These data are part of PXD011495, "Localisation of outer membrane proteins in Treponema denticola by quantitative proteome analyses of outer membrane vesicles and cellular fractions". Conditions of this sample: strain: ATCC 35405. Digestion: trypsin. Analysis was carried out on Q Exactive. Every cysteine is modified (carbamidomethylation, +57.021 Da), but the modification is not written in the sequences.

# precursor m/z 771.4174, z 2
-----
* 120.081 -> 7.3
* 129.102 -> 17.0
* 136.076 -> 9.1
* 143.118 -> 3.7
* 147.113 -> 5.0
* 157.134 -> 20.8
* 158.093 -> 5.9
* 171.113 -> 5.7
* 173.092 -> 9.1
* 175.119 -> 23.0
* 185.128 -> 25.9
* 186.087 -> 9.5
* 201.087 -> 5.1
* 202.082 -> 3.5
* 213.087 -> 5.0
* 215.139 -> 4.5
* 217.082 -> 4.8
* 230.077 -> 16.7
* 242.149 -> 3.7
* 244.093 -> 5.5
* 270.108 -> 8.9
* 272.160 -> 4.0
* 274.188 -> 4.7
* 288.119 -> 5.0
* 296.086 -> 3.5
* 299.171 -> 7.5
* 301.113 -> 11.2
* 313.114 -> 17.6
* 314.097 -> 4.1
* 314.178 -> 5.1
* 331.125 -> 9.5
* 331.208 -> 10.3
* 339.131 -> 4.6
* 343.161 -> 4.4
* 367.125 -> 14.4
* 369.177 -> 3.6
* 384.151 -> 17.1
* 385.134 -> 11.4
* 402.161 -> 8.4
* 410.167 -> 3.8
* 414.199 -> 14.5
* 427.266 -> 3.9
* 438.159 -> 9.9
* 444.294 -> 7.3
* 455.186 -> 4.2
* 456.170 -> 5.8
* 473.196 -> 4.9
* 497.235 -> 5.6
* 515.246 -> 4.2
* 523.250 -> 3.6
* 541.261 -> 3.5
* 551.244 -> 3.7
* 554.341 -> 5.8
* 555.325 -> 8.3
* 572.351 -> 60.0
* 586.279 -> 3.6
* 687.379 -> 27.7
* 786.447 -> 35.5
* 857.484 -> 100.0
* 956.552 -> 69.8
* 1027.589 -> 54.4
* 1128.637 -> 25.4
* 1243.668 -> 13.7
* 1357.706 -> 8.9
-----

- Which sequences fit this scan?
  LANDTAVAVDQLGVR
ID confidence: high, 99%

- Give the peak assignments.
  - y1 +R, 175.119
- y2 +V, 274.188
- y3 +G, 331.208
- y4 +L, 444.294
- y5 +Q, 572.351
- y6 +D, 687.379
- y7 +V, 786.447
- y8 +A, 857.484
- y9 +V, 956.552
- y10 +A, 1027.589
- y11 +T, 1128.637
- y12 +D, 1243.668
- y13 +N, 1357.706
- b2 +LA, 185.128
- b3 +N, 299.171
- b4 +D, 414.199
- b5 +T, 515.246
- b6 +A, 586.279
- y1-NH3, 158.093
- y3-NH3, 314.178
- y4-NH3, 427.266
- y5-NH3, 555.325
- b5-H2O, 497.235
- a2, 157.134
- int. AV-CO, 143.118
- int. AV, 171.113
- int. TA, 173.092
- int. AN, 186.087
- int. ND-CO, 202.082
- int. DT, 217.082
- int. ND, 230.077
- int. QL, 242.149
- int. DQ, 244.093
- int. DTA-H2O, 270.108
- int. TAV, 272.160
- int. DTA, 288.119
- int. AND, 301.113
- int. NDT-H2O, 313.114
- int. NDT, 331.125
- int. VDQ, 343.161
- int. ANDT, 402.161

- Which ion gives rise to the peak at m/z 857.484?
  The ion at m/z 857.484 is y8, corresponding to the last 8 residues (AVDQLGVR), charge 1+.

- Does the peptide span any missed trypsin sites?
  No site was missed.

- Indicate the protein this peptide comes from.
  Ribonucleoside-diphosphate reductase (nrdA, Q73QV2), residues 378 to 392.

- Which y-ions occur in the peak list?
  y1, y2, y3, y4, y5, y6, y7, y8, y9, y10, y11, y12 and y13.